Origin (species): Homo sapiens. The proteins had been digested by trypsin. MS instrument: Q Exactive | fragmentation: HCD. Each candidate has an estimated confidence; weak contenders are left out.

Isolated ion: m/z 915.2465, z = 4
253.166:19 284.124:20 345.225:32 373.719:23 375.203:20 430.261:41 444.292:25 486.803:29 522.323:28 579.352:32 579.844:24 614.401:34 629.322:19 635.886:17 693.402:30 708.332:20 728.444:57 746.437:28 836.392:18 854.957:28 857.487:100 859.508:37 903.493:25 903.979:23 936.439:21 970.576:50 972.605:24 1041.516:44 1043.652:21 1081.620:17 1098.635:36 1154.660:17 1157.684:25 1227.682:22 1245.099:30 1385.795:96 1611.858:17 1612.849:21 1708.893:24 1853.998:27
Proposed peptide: LRPHLELLANIDPSPDAPPPTWEQLENGLVAVR
Posterior probability: 0.99
Modified residues: none; Molecular formula: C165H261N45O49; Precursor error: +6.9 ppm; Matched intensity: 78%; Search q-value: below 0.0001; Species: Homo sapiens; Precursor neutral mass: 3656.957 Da; Order not fixed by the main ion series: L1-E6, P13-A17, P20-W22, G28-L29, A31-R33
Peak labels:
b2-NH3: 253.17
internal PDA: 284.12
y3: 345.23
b6++: 373.72
b7++: 430.26
y4: 444.29
b8++: 486.80
b9++: 522.32
b10++: 579.35
y6: 614.40
b11++: 635.89
b12++: 693.40
y7: 728.44
b6: 746.44
y15++: 854.96
y8: 857.49
b7: 859.51
y16++: 903.49
y9: 970.58
b8: 972.61
b9: 1043.65
y10-NH3: 1081.62
y10: 1098.64
b10: 1157.68
y11: 1227.68
b12: 1385.80
y14: 1611.86
y14 M+1: 1612.85
y15: 1708.89